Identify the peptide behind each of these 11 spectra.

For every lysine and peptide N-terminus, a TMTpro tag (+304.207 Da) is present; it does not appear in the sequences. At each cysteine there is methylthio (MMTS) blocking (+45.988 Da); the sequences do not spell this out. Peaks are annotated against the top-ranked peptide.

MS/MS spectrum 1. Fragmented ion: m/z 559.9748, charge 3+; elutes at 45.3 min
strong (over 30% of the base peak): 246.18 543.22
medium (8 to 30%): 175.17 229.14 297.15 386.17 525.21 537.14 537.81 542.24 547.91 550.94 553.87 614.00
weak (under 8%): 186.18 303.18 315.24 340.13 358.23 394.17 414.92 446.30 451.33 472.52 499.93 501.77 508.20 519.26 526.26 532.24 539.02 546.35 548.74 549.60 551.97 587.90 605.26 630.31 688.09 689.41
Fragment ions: y(1)+ +R = 175.17; y(5)+ = 605.26; y(8)++ +SQA = 446.30; b(2)+ +QL = 546.35; b(7)++ = 537.14; b(8)++ +T = 587.90
First choice: QLLQSQATEAER
Probability: 0.90

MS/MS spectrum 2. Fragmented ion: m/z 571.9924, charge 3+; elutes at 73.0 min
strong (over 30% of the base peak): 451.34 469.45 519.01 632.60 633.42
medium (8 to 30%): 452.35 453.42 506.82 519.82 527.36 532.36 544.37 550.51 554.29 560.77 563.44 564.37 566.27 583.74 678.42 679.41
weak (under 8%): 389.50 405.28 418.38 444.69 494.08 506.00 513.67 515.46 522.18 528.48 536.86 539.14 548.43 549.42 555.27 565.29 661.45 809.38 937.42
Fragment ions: y(1)+ +K = 451.34; y(3)+ +NI = 678.42; y(4)++ +V = 389.50; b(2)+ +NI = 532.36; b(4)+ +CQ = 809.38; b(4)++ = 405.28; b(5)+ +Q = 937.42; b(5)++ = 469.45; b(6)++ +V = 519.01; b(8)++ +NI = 632.60; y(3)-NH3+ = 661.45; parent-H2O+++ = 566.27; y(1)+ isotope = 452.35; y(3)+ isotope = 679.41
First choice: NICQQVNIK
Probability: 0.99

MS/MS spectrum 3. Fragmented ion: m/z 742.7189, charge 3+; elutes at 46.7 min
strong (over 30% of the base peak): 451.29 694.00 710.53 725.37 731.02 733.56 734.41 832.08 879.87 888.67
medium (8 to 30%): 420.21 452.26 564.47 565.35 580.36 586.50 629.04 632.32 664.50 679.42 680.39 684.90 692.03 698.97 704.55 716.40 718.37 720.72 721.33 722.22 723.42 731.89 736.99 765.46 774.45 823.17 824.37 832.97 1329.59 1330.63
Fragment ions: y(1)+ +K = 451.29; y(2)+ +L = 564.47; y(3)+ +D = 679.42; y(9)++ = 698.97; b(3)+ +AQQ = 632.32; b(4)+ +T = 733.56; b(11)++ = 774.45; b(12)++ +D = 832.08; b(13)++ +L = 888.67; b(4)-NH3+ = 716.40; b(8)-H2O++ = 586.50; b(11)-H2O++ = 765.46; parent-H2O+++ = 736.99; y(1)+ isotope = 452.26; y(2)+ isotope = 565.35; y(3)+ isotope = 680.39
First choice: AQQTPTEEDNEDLK
Probability: 0.90

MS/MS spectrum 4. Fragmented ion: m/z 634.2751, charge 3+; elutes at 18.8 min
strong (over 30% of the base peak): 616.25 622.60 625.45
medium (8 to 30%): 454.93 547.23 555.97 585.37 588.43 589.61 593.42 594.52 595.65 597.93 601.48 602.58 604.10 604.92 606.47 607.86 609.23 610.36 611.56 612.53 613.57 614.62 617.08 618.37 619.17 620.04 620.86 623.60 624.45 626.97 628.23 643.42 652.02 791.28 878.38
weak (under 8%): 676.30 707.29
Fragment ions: y(4)+ = 547.23; y(5)+ +E = 676.30; y(6)+ +D = 791.28; y(7)+ +S = 878.38; y(10)++ +NSD = 597.93; b(4)+ = 707.29; b(8)++ = 555.97
First choice: NSNSNSDSDEDEQR
Probability: 0.90

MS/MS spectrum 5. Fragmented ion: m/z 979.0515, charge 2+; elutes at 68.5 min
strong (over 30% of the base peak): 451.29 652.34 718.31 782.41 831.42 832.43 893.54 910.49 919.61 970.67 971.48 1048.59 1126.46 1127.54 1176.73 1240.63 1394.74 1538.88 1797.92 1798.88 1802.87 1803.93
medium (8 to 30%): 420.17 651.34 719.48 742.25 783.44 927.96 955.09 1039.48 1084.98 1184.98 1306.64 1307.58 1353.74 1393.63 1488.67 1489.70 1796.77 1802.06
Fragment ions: y(1)+ +K = 451.29; y(3)+ +SL = 651.34; y(4)+ +M = 782.41; y(5)+ +Q = 910.49; y(6)+ +E = 1039.48; y(7)+ +S = 1126.46; b(1)+ +D = 420.17; b(4)+ +ANI = 718.31; b(5)+ +L = 831.42; b(9)+ = 1306.64; b(10)+ +S = 1393.63; b(11)-H2O+ = 1488.67; b(4)+ isotope = 719.48; b(9)+ isotope = 1307.58
First choice: DANILSEQMSLK
Probability: 0.99

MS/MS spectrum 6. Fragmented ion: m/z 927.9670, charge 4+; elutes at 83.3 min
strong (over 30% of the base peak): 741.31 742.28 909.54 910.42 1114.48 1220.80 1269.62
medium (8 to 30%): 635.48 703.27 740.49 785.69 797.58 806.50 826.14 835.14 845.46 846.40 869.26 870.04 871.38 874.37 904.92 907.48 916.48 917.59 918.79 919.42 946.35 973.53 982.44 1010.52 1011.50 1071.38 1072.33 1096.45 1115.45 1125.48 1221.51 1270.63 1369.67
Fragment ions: y(9)+ = 1071.38; y(17)++ = 982.44; y(21)++ = 1220.80; b(6)+ = 845.46; b(7)+ +A = 916.48; b(8)+ +G = 973.53; b(11)+ +PAQ = 1269.62; y(19)-H2O++ = 1114.48; b(4)+ or b(11)++ = 635.48; b(6)+ isotope = 846.40; b(7)+ isotope = 917.59; y(9)+ isotope = 1072.33; b(11)+ isotope = 1270.63
First choice: GVSSPIAGPAQPPPWPQPAPWSQPAFYDSSER
Probability: 0.90

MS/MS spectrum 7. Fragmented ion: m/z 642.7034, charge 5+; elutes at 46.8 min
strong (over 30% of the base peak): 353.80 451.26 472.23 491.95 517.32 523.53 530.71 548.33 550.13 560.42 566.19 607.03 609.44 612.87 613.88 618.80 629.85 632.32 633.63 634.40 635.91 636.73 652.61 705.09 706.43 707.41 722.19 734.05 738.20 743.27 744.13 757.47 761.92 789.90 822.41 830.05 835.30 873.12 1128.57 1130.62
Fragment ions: y(4)+ = 472.23; y(5)+ +H = 609.44; y(6)+ +P = 706.43; y(7)+ +E = 835.30; y(12)++ = 722.19; y(13)++ +A = 757.47; b(3)+ +VNN = 632.32; b(10)++ = 734.05; b(7)++ or y(14)+++ = 548.33; y(6)+ isotope = 707.41
First choice: VNNPDNHAHYTEADDDDFEPHAIIR
Probability: 0.99

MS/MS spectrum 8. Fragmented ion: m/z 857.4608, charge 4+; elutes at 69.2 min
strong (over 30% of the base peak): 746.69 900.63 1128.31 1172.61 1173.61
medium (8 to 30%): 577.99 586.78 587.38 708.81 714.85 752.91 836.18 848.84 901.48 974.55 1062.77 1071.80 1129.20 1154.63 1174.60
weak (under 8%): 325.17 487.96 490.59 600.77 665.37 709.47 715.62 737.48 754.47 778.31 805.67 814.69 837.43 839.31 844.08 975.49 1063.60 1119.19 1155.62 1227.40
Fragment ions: y(7)+ = 665.37; y(8)+ +L = 778.31; y(10)+ +PV = 974.55; y(10)++ = 487.96; y(12)+ +PT = 1172.61; y(12)++ = 586.78; y(17)++ = 814.69; b(8)++ = 754.47; b(9)++ +Y = 836.18; b(10)++ +E = 900.63; b(14)++ = 1071.80; b(15)++ +L = 1128.31; b(17)++ +PT = 1227.40; y(12)-H2O+ = 1154.63; b(14)-H2O++ = 1062.77; b(15)-H2O++ = 1119.19; y(10)+ isotope = 975.49; y(12)+ isotope = 1173.61
First choice: GKWPSSQQYEPSGTLPTPVLTSSAGSR
Probability: 0.90

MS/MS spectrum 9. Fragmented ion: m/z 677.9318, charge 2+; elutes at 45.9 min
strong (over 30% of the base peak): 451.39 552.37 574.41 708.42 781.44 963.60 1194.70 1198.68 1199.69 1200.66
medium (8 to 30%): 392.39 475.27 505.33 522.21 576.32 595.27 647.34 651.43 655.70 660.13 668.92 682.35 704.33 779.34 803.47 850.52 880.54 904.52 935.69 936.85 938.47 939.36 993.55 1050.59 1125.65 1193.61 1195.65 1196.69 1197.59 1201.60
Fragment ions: y(1)+ +K = 451.39; y(2)+ +T = 552.37; y(3)+ +V = 651.43; y(4)+ +G = 708.42; y(5)+ +A = 779.34; y(6)+ +A = 850.52; y(7)+ +L = 963.60; b(2)+ +SL = 505.33; b(3)+ +A = 576.32; b(4)+ +A = 647.34; b(5)+ +G = 704.33; b(6)+ +V = 803.47; b(7)+ +T = 904.52; parent-H2O++ = 668.92
First choice: SLAAGVTK
Probability: 0.99

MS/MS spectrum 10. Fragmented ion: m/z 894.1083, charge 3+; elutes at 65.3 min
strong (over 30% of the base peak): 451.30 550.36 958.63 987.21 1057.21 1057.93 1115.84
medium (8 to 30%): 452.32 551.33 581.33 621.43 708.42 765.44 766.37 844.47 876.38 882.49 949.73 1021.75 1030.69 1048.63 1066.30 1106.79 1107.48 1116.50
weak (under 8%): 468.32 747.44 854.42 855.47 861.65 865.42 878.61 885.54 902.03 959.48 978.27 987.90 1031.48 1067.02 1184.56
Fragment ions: y(1)+ +K = 451.30; y(2)+ +V = 550.36; y(3)+ +A = 621.43; y(4)+ +S = 708.42; y(5)+ +G = 765.44; y(6)+ +L = 878.61; y(20)++ = 1107.48; b(1)+ +Y = 468.32; b(2)+ +L = 581.33; b(5)+ +SAD = 854.42; b(9)+ = 1184.56; b(14)++ = 844.47; b(15)++ +D = 902.03; b(16)++ +L = 958.63; b(17)++ +G = 987.21; b(18)++ +S = 1030.69; b(19)++ +A = 1066.30; b(20)++ +V = 1115.84; y(5)-H2O+ = 747.44; b(19)-H2O++ = 1057.21; y(1)+ isotope = 452.32; y(2)+ isotope = 551.33; y(5)+ isotope = 766.37
First choice: YLSADSGDADDSDADLGSAVK
Probability: 0.99

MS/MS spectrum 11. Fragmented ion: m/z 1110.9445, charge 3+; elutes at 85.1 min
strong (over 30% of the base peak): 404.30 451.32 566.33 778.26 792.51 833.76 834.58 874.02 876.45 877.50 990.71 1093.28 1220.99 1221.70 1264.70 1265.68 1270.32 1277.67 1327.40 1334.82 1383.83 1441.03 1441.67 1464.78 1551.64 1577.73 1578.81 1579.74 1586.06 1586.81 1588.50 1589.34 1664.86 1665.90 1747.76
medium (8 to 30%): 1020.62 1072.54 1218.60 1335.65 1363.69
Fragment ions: y(1)+ +K = 451.32; y(2)+ +D = 566.33; y(4)+ +II = 792.51; y(6)+ +EV = 1020.62; y(8)+ +PF = 1264.70; y(11)+ +PES = 1577.73; y(12)+ +S = 1664.86; y(17)++ = 1277.67; y(18)++ +D = 1334.82; b(1)+ +V = 404.30; b(5)+ = 778.26; b(13)++ = 990.71; b(17)++ = 1220.99; b(18)++ +V = 1270.32; b(21)++ +IID = 1441.03; y(16)-H2O++ = 1218.60; b(6)+ or b(11)++ = 877.50; y(8)+ isotope = 1265.68; y(12)+ isotope = 1665.90
First choice: VSGDDVIEKDSPESPFEVIIDK
Probability: 0.99

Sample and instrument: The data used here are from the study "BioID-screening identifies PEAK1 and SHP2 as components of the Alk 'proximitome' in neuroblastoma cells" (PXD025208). Sample species: Homo sapiens. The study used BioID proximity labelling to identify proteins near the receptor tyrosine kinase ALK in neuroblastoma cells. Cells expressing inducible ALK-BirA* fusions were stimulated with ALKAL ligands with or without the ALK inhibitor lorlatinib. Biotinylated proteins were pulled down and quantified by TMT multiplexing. Experimental condition: strain: neuroblastoma cell line expressing inducible ALK-BirA*; material: cells; extract: streptavidin pull-down of biotinylated proteins. Protein cleavage by trypsin. The mass spectrometer used was Orbitrap Fusion Lumos, with CID as the fragmentation method. Fragments were measured at unit resolution, so match them within 0.5 m/z.